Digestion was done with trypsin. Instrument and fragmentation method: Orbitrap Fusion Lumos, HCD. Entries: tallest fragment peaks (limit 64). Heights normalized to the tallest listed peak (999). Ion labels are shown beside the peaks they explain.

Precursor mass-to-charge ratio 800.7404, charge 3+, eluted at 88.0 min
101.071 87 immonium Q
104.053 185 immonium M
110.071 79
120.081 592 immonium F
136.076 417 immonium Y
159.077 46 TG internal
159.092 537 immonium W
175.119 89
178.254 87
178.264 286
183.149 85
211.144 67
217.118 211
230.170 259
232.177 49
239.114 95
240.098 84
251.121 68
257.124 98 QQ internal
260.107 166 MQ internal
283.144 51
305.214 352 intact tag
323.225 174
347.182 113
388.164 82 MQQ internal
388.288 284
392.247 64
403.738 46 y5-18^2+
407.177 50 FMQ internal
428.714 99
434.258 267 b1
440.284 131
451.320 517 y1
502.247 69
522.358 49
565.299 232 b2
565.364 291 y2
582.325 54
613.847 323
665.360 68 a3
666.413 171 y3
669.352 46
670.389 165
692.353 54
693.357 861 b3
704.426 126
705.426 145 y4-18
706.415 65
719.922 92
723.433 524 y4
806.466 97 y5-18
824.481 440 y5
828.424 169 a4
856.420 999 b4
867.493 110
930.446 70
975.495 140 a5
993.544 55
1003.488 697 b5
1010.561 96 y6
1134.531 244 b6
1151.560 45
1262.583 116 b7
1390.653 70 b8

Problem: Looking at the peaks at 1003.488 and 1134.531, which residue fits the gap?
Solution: The spacing comes out at 131.043. That corresponds to methionine (M), residue mass 131.040.

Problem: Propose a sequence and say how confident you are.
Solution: [TMTpro]-EMQYFMQQWTGTNK[TMTpro], firm

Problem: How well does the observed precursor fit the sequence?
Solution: Theory gives m/z 800.7372; the error is then +3.9 ppm.

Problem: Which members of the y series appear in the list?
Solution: y1, y2, y3, y4, y5 and y6.